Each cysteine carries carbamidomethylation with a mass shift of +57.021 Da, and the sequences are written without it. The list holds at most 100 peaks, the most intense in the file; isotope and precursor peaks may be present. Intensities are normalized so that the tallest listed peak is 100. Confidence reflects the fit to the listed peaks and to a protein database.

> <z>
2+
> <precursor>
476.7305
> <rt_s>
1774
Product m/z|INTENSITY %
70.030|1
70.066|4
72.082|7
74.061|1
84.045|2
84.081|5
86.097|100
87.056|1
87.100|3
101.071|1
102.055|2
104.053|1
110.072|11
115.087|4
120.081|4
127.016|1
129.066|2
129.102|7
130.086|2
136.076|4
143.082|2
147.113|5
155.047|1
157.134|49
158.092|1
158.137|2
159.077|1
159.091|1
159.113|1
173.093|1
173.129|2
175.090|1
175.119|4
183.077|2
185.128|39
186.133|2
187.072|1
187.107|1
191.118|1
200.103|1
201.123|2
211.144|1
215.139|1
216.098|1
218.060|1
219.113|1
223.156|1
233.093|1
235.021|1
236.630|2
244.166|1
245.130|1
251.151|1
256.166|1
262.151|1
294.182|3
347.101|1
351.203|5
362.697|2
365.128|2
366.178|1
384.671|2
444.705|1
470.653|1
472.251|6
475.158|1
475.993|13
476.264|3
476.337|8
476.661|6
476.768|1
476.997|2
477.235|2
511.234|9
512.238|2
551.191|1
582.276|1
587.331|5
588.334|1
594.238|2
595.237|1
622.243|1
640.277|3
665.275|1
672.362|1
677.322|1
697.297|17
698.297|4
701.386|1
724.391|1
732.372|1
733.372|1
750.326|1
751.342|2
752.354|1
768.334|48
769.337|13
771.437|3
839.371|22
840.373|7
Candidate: LAAGECGFK
Match confidence: 0.99
Elemental formula: C41H65N11O13S; Calculated mass: 951.4484 Da; Precursor mass error: -2.1 ppm; Intensity explained: 75%; Bonds covered: 8 of 8; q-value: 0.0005; Protein match: 3-oxoacyl-[acyl-carrier-protein] synthase 2 (fabF, A0ABX6EIP6); Position in protein: 26-34; Precursor neutral mass: 951.446 Da; Stretches of unproven order: none
Peak annotations:
84.045 → imm(E-H2O)
84.081 → imm(K-NH3)
86.097 → imm(L/I)
87.100 → imm(L/I) iso1
101.071 → int. AG-CO
102.055 → imm(E)
115.087 → int. AA-CO
120.081 → imm(F)
129.066 → int. AG
129.102 → y1-H2O
130.086 → y1-NH3
143.082 → int. AA
147.113 → y1
157.134 → a2
158.137 → a2 iso1
159.077 → int. GE-CO
185.128 → b2
186.133 → b2 iso1
187.072 → int. GE
200.103 → int. AAG
218.060 → int. CG
256.166 → b3
294.182 → y2
347.101 → int. GEC
351.203 → y3
365.128 → int. CGF
384.671 → y7++
511.234 → y4
512.238 → y4 iso1
640.277 → y5
697.297 → y6
698.297 → y6 iso1
750.326 → y7-H2O
768.334 → y7
769.337 → y7 iso1
839.371 → y8
840.373 → y8 iso1

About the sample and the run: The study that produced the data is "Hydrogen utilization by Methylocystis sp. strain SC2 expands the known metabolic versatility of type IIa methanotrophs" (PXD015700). Source species: Methylocystis hydrogenophila. The sample: strain: SC2; material: cells. Cleavage enzyme: trypsin. The experiment used Q Exactive as its mass spectrometer.